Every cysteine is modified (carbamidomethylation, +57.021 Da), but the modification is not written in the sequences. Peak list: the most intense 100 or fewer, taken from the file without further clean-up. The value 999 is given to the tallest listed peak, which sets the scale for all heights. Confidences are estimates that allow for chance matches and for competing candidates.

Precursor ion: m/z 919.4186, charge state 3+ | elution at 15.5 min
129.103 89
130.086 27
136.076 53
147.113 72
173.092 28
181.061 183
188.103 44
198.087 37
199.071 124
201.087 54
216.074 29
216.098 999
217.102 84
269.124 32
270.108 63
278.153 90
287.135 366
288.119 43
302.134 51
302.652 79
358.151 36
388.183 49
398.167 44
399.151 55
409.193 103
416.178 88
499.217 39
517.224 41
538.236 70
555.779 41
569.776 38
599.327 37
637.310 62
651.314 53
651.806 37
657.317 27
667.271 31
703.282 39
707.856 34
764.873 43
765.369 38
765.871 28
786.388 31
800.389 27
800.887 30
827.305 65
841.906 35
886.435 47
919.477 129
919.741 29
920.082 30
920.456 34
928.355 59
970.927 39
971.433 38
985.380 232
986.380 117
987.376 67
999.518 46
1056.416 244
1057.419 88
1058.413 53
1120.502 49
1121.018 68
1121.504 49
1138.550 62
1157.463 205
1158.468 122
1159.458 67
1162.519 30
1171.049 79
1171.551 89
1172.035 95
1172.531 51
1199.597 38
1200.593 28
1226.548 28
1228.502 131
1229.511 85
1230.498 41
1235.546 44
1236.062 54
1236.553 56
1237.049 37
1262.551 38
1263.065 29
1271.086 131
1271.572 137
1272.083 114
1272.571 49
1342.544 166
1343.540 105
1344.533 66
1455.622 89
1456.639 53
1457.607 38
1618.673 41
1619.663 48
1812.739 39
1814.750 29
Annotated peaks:
- y1-H2O, 129.103
- y1-NH3, 130.086
- immonium Y, 136.076
- y1, 147.113
- internal AT, 173.092
- a2, 188.103
- b2-H2O, 198.087
- b2-NH3, 199.071
- internal AE, 201.087
- b2, 216.098
- b2 isotope, 217.102
- b3-H2O, 269.124
- b3-NH3, 270.108
- y2, 278.153
- b3, 287.135
- internal ETG, 288.119
- internal AET, 302.134
- internal GHY, 358.151
- a4, 388.183
- b4-H2O, 398.167
- b4-NH3, 399.151
- y3, 409.193
- b4, 416.178
- b5-H2O, 499.217
- b5, 517.224
- y4, 538.236
- b11++, 569.776
- b12++, 651.314
- y5, 667.271
- b7, 703.282
- b13++, 707.856
- b14++, 764.873
- b14++ isotope, 765.369
- b14++ 2nd isotope, 765.871
- b15++, 800.389
- b15++ isotope, 800.887
- y6, 827.305
- b16-H2O++, 841.906
- b17++, 886.435
- y7, 928.355
- y17++, 970.927
- y17++ isotope, 971.433
- y8, 985.380
- y8 isotope, 986.380
- y8 2nd isotope, 987.376
- y9, 1056.416
- y9 isotope, 1057.419
- y9 2nd isotope, 1058.413
- y20++, 1120.502
- b11, 1138.550
- y10, 1157.463
- y10 isotope, 1158.468
- y21-NH3++, 1162.519
- y21++, 1171.049
- y21++ isotope, 1171.551
- y22-H2O++, 1226.548
- y11, 1228.502
- y11 isotope, 1229.511
- y22++, 1235.546
- y23-NH3++, 1262.551
- y23++, 1271.086
- y12, 1342.544
- y12 isotope, 1343.540
- y12 2nd isotope, 1344.533
- y13, 1455.622
- y14, 1618.673
- y14 isotope, 1619.663
Rank 1: SQAETGEIKGHYLNATAGTCEEMMK
ID confidence: 99%
Alternatives: none close
Molecular formula: C113H182N32O42S3; Calculated monoisotopic mass: 2755.2252 Da; Precursor error: +3.2 ppm; Intensity explained: 76%; Backbone bonds with an ion: 20 of 24; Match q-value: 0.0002; Measured neutral mass: 2755.234 Da

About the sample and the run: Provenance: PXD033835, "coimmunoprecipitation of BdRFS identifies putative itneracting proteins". The sample is from Brachypodium distachyon. Sample details: material: leaf; health: healthy; extract: co-immunoprecipitation eluate, in-gel trypsin digest. Enzymatic digestion was performed using trypsin. Fragmentation: HCD; instrument: Q Exactive HF.